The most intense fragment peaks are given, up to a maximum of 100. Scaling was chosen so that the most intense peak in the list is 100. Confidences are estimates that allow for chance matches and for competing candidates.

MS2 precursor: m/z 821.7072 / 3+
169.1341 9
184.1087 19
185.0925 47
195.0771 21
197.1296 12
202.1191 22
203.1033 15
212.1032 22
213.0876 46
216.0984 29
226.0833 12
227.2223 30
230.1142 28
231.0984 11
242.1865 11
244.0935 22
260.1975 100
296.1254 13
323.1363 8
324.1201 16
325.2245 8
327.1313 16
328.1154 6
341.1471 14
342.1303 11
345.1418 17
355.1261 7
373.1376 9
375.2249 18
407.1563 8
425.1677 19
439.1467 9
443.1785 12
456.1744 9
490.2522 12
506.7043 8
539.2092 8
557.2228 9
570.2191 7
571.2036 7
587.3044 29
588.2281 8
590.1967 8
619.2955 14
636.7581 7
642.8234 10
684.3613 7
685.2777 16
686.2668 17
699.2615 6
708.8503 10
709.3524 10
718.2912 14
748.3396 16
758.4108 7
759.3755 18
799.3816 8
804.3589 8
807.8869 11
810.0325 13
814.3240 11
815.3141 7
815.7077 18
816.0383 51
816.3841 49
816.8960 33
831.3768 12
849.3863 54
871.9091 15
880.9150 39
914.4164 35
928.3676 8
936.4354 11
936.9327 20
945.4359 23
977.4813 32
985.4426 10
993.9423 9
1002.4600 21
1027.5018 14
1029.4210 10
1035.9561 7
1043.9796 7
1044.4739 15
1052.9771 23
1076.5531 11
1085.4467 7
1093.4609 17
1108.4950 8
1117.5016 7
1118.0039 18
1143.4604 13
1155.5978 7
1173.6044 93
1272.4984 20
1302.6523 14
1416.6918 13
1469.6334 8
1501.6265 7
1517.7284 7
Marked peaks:
m/z 260.1975: y2
m/z 375.2249: y3
m/z 490.2522: y4
m/z 619.2955: y5
m/z 748.3396: y6
m/z 849.3863: y7
m/z 977.4813: y8
m/z 1076.5531: y9
m/z 1173.6044: y10
m/z 587.3044: y10 2+
m/z 1302.6523: y11
m/z 1416.6918: y12
m/z 708.8503: y12 2+
m/z 1517.7284: y13
m/z 759.3755: y13 2+
m/z 880.9150: y15 2+
m/z 945.4359: y16 2+
m/z 1002.4600: y17 2+
m/z 1052.9771: y18 2+
m/z 1117.5016: y19 2+
m/z 230.1142: b2
m/z 242.1865: y2-H2O
m/z 831.3768: y7-H2O
m/z 1155.5978: y10-H2O
m/z 642.8234: y11-H2O 2+
m/z 807.8869: y14-NH3 2+
m/z 871.9091: y15-H2O 2+
m/z 936.4354: y16-H2O 2+
m/z 936.9327: y16-NH3 2+
m/z 993.9423: y17-NH3 2+
m/z 1043.9796: y18-H2O 2+
m/z 1044.4739: y18-NH3 2+
m/z 1108.4950: y19-H2O 2+
m/z 212.1032: b2-H2O
m/z 213.0876: b2-NH3
m/z 341.1471: b3-H2O
m/z 342.1303: b3-NH3
m/z 443.1785: b4-NH3
m/z 557.2228: b5-NH3
m/z 685.2777: b6-H2O
m/z 686.2668: b6-NH3
m/z 814.3240: b7-H2O
m/z 815.3141: b7-NH3
m/z 928.3676: b8-H2O
m/z 1029.4210: b9-H2O
m/z 1143.4604: b10-H2O
m/z 1272.4984: b11-H2O
m/z 1093.4609: b19-H2O 2+
m/z 202.1191: a2
m/z 815.7077: prec-H2O 3+
m/z 816.0383: prec-NH3 3+
m/z 169.1341: int. PV-CO
m/z 197.1296: int. PV
m/z 203.1033: int. TE-CO
m/z 216.0984: int. TN
m/z 226.0833: int. NE-H2O
m/z 231.0984: int. TE
m/z 244.0935: int. NE
m/z 325.2245: int. PVK
m/z 327.1313: int. ETN-H2O
m/z 345.1418: int. ETN
m/z 355.1261: int. NEE-H2O
m/z 373.1376: int. NEE
m/z 684.3613: int. PVKTEQ[Deamidated]
m/z 709.3524: y12 2+ iso1
m/z 1118.0039: y19 2+ iso1
Ranked matches:
* QTETNEENTNEPVKTEQ[Deamidated]DDLK, confident
Formula: C99H159N27O46 | Calculated monoisotopic mass: 2462.0933 Da | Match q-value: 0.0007 | Source protein: Zygote arrest protein 1 (zar1, Q7T3T8) | Position in protein: 198-218 | Order not shown by the fragments: Q1-T2, E7-N8, L20-K21

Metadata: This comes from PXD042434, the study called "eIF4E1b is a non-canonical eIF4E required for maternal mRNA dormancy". Material from Danio rerio was analysed. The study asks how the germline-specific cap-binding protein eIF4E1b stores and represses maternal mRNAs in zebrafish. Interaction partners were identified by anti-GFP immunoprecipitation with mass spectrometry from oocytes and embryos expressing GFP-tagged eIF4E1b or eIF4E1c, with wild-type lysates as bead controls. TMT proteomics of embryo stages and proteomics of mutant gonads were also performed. Anti-GFP agarose immunoprecipitation from oocyte or embryo lysates, on-bead tryptic digestion; nanoLC (PepMap C18, 120 min gradient) on Orbitrap Exploris 480 or Orbitrap Eclipse with FAIMS, data-dependent acquisition. Enzyme: trypsin. Spectra were acquired by HCD fragmentation.